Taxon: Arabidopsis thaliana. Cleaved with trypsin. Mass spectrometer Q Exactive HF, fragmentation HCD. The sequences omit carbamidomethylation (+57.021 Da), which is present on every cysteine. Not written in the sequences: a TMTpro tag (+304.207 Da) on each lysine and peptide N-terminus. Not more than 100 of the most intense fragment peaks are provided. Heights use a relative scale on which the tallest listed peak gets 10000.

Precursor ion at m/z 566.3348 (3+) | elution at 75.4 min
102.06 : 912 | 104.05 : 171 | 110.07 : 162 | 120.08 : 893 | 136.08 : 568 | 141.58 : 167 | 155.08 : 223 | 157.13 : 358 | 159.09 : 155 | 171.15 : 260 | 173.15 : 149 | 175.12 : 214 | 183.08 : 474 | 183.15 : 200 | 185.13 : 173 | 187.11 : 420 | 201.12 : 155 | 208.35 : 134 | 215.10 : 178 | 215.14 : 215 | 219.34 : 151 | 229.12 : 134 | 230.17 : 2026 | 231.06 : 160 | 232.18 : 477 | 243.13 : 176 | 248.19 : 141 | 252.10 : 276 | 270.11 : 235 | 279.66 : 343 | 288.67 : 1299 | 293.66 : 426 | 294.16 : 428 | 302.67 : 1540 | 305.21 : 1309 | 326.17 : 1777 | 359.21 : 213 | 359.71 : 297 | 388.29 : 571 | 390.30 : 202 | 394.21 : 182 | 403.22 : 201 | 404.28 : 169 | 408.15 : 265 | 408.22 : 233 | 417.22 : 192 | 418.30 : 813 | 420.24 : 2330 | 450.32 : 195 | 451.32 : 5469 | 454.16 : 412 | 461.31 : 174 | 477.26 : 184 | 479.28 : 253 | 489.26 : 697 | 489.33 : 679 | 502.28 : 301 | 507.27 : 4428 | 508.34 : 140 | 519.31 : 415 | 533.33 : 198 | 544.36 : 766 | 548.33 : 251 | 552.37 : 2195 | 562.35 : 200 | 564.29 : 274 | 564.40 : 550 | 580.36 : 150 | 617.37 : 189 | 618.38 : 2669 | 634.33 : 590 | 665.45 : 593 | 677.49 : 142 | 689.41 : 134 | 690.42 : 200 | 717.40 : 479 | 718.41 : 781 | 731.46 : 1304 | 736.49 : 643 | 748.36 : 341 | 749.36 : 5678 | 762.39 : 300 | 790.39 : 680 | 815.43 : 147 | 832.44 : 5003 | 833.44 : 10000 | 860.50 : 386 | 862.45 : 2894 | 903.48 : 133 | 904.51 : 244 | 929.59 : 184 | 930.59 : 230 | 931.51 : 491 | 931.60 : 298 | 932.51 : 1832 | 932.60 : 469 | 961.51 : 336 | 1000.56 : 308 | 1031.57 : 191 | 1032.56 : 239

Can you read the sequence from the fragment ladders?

At charge 3+, a precursor m/z of 566.3348 gives a neutral mass of 1695.983 Da.

We read the y series from the C-terminus, starting from water plus a proton (19.018):
y1 451.32: +432.30 = K(+304.21)
y2 552.37: +101.05 = T
y3 665.45: +113.08 = L/I
y4 736.49: +71.04 = A
Final y -> MH+: 960.50 = a gap, not read here

b-ion series, N-terminus onward, starting at 1.007 (a proton):
b1 420.24: +419.23 = D with the terminal +304.21
b2 519.31: +99.07 = V
b3 634.33: +115.02 = D
b4 749.36: +115.03 = D
b5 862.45: +113.09 = L/I
b6 961.51: +99.06 = V
b7 1032.56: +71.05 = A
Beyond the last b ion, up to the whole peptide (MH+, less water): 646.42 = a gap, not read here

The sequence assigned to this spectrum is DVDDLVALTK, and its computed mass is 1695.990 Da. The ladders do not distinguish L from I.

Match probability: 99%
Ion assignments: 305.21 (cleaved tag), 420.24 (b1), 451.32 (y1), 519.31 (b2), 552.37 (y2), 634.33 (b3), 665.45 (y3), 736.49 (y4), 749.36 (b4), 862.45 (b5), 961.51 (b6), 1032.56 (b7)